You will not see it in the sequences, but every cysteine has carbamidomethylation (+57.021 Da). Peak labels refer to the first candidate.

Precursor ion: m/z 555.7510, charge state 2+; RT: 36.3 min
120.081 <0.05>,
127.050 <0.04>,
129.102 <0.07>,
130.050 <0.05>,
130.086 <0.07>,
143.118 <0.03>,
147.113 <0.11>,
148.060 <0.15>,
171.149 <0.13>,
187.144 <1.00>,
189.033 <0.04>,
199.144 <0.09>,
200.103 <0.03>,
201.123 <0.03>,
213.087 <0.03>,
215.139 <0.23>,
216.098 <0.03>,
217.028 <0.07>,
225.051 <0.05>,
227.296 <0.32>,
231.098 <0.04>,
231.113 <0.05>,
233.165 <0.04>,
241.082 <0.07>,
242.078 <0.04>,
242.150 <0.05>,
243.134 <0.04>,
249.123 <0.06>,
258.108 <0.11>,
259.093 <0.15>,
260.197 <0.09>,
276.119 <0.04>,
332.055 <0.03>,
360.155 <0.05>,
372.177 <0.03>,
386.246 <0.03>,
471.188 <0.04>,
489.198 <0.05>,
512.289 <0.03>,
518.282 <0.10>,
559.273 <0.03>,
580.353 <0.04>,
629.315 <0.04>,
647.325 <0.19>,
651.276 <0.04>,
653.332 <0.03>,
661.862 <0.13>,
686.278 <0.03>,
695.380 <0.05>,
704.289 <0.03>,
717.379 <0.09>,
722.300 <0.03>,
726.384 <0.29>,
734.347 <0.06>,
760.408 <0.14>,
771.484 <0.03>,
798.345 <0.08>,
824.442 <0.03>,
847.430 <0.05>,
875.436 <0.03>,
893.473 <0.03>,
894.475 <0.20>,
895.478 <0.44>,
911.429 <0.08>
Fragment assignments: y1 at 148.060; y2 at 276.119; b6 at 722.300; y1-H2O at 130.050; y2-H2O at 258.108; y2-NH3 at 259.093; y3-NH3 at 372.177; b3-H2O at 360.155; b4-H2O at 489.198; b6-H2O at 704.289; a2 at 249.123; imm. F at 120.081
Assignment: EFTESQLQE
Chance of being right: 0.70
Lower-ranked matches: none close
Observed mass: 1109.487 Da

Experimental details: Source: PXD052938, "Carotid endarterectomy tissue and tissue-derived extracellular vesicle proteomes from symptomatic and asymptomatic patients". The sample was prepared from Homo sapiens. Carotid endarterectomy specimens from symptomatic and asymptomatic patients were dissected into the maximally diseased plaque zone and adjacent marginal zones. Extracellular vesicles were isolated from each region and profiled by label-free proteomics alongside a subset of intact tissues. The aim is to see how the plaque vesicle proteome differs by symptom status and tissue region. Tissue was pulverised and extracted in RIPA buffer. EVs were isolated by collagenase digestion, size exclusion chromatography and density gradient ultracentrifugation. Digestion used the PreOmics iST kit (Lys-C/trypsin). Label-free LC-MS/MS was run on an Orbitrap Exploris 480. Peptides were produced with trypsin as the protease. Instrument = Orbitrap Exploris 480; fragmentation = HCD.